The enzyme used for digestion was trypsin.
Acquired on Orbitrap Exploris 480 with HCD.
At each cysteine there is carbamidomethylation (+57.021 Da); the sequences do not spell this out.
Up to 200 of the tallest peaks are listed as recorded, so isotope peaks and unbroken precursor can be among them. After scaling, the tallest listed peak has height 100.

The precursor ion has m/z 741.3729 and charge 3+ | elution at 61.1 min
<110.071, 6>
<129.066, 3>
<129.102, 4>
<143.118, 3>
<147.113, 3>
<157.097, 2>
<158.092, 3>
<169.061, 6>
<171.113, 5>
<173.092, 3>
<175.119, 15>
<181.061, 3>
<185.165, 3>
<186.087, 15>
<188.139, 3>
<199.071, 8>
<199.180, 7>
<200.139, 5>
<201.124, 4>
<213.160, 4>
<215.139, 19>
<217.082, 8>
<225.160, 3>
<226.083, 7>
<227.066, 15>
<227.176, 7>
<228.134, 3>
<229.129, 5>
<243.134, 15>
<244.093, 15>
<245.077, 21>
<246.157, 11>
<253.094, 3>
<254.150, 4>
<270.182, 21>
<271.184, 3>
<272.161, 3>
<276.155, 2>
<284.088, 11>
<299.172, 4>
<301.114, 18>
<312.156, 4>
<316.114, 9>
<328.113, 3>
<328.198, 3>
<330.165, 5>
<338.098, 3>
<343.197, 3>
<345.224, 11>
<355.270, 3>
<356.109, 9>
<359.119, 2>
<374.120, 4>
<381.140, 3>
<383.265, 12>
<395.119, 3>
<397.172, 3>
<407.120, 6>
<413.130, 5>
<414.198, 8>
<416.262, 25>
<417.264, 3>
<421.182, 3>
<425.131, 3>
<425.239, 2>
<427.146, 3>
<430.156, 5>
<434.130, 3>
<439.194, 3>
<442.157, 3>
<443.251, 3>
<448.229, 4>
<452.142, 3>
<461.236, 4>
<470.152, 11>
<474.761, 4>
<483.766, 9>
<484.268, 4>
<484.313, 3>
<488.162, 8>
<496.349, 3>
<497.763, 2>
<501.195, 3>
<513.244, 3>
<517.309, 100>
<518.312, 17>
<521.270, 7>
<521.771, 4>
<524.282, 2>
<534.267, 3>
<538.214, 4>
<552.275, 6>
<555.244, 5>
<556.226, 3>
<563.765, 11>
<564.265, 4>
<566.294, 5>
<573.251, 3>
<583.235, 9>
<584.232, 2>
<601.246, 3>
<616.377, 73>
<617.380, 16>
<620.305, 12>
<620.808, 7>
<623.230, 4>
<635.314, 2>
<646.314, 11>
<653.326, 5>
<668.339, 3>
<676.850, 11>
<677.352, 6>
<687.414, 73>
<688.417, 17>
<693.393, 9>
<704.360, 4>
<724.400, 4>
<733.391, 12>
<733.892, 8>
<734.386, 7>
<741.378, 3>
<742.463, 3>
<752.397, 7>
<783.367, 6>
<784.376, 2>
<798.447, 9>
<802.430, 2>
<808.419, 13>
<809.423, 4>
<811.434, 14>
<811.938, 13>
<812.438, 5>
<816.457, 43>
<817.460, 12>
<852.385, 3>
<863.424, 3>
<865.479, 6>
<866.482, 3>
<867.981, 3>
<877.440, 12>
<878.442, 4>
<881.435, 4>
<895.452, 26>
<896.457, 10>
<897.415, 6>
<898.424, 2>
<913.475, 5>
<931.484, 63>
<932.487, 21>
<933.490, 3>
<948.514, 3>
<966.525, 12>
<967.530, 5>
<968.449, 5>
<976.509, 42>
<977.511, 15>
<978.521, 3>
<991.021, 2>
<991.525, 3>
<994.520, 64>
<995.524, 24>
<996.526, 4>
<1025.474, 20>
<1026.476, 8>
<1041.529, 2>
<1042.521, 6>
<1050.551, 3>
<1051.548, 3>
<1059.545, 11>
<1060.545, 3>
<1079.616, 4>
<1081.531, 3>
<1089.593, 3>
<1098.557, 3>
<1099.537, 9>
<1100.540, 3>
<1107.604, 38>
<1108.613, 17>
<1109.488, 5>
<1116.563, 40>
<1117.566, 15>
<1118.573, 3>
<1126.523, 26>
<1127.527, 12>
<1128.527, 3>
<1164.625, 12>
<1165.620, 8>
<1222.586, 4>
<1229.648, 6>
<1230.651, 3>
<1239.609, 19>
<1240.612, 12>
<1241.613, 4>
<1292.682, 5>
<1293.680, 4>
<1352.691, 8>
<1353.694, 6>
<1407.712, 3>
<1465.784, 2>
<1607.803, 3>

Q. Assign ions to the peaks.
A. 110.071 imm H, 129.102 y1-H2O, 147.113 y1, 217.082 a2, 227.066 b2-H2O, 245.077 b2, 254.150 internal LTG-H2O, 270.182 internal IGV, 271.184 internal IGV M+1, 272.161 internal LTG, 276.155 y2, 343.197 internal LTGA, 356.109 b3-H2O, 359.119 internal DEN, 374.120 b3, 383.265 internal IGVI, 414.198 internal ENIG, 461.236 y4, 470.152 b4-H2O, 488.162 b4, 513.244 y10 2+, 563.765 y11 2+, 564.265 y11 2+ M+1, 573.251 a5, 583.235 b5-H2O, 601.246 b5, 620.305 y12 2+, 620.808 y12 2+ M+1, 646.314 y6, 668.339 y13-NH3 2+, 676.850 y13 2+, 677.352 y13 2+ M+1, 733.391 y14 2+, 733.892 y14 2+ M+1, 783.367 y7, 784.376 y7 M+1, 802.430 y16-H2O 2+, 811.434 y16 2+, 811.938 y16 2+ M+1, 812.438 y16 2+ M+2, 867.981 y17 2+, 881.435 b17 2+, 897.415 y8, 898.424 y8 M+1, 968.449 y9, 1025.474 y10, 1026.476 y10 M+1, 1109.488 y11-NH3, 1126.523 y11, 1127.527 y11 M+1, 1128.527 y11 M+2, 1222.586 y12-NH3, 1239.609 y12, 1240.612 y12 M+1, 1241.613 y12 M+2, 1352.691 y13, 1353.694 y13 M+1, 1465.784 y14

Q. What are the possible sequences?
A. EDENIGVIILTGANHGQGQEK 0.99
Apparently also in the isolation window: LESLLHDSVIGQDEAVTAVAR [z=3] - 175.119 y1, 243.134 b2, 246.157 y2, 330.165 b3, 345.224 y3, 416.262 y4, 443.251 b4, 517.309 y5, 616.377 y6, 687.414 y7, 693.393 b6, 808.419 b7, 816.457 y8, 895.452 b8, 931.484 y9, 994.520 b9, 1059.545 y10, 1107.604 b10, 1116.563 y11, 1164.625 b11, 1229.648 y12, 1292.682 b12, 1407.712 b13